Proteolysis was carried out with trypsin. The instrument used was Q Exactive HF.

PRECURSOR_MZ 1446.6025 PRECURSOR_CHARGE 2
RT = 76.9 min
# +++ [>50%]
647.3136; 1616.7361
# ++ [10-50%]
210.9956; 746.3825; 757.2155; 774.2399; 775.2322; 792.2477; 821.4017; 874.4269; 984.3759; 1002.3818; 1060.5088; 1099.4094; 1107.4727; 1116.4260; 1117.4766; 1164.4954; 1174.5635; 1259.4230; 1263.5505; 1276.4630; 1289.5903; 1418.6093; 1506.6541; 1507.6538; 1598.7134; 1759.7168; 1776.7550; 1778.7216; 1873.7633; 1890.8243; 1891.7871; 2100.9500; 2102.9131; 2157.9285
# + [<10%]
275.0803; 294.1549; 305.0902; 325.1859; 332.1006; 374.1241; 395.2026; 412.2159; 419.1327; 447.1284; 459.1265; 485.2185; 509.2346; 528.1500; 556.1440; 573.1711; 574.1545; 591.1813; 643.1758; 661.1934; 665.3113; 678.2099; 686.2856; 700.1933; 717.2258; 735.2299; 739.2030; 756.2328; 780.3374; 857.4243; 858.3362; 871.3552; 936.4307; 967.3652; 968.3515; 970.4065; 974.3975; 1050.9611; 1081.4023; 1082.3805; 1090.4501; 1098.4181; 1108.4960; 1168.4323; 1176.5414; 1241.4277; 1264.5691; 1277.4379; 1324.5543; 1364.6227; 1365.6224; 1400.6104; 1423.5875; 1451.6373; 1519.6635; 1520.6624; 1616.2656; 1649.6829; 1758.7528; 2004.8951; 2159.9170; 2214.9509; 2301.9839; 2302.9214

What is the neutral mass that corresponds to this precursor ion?
Evaluating 2 × (m/z − 1.00728) gives 2891.190 Da.

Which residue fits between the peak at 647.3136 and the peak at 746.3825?
The spacing of 99.0689 matches valine (V), whose residue mass is 99.0684.

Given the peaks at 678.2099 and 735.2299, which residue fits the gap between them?
Taking the difference yields 57.0200, in agreement with glycine (G), residue mass 57.0215.

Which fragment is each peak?
y6 at 647.3136; y7 +V at 746.3825; y8 +Q at 874.4269; y9 +W at 1060.5088; y11 +GG at 1174.5635; y12 +D at 1289.5903; y13 +E at 1418.6093; y14 +T at 1519.6635; y15 +P at 1616.7361; y16 +C(+57.02) at 1776.7550; y17 +N at 1890.8243; y19 +PL at 2100.9500; y19++ at 1050.9611; y20 +G at 2157.9285; y21 +G at 2214.9509; y22 +S at 2301.9839; b3 +SGC(+57.02) at 305.0902; b4 +N at 419.1327; b6 +GD at 591.1813; b7 +S at 678.2099; b8 +G at 735.2299; b9 +G at 792.2477; b11 +PL at 1002.3818; b12 +N at 1116.4260; b13 +C(+57.02) at 1276.4630; y8-NH3 at 857.4243; y13-H2O at 1400.6104; y15-H2O at 1598.7134; y16-H2O at 1758.7528; y16-NH3 at 1759.7168; y17-NH3 at 1873.7633; b5-NH3 at 459.1265; b6-H2O at 573.1711; b6-NH3 at 574.1545; b7-NH3 at 661.1934; b8-H2O at 717.2258; b9-H2O at 774.2399; b9-NH3 at 775.2322; b11-H2O at 984.3759; b12-H2O at 1098.4181; b12-NH3 at 1099.4094; b13-NH3 at 1259.4230; a11 at 974.3975; internal C(+57.02)N at 275.0803; internal VHG at 294.1549; internal PLN at 325.1859; internal GC(+57.02)N at 332.1006; internal HGVT at 395.2026; internal C(+57.02)NGD at 447.1284; y14 isotope at 1520.6624

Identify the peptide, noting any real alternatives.
SGC(+57.02)NGDSGGPLNC(+57.02)PTEDGGWQVHGVTSF (confident)

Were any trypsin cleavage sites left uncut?
None present.

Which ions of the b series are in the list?
b3, b4, b6, b7, b8, b9, b11, b12 and b13.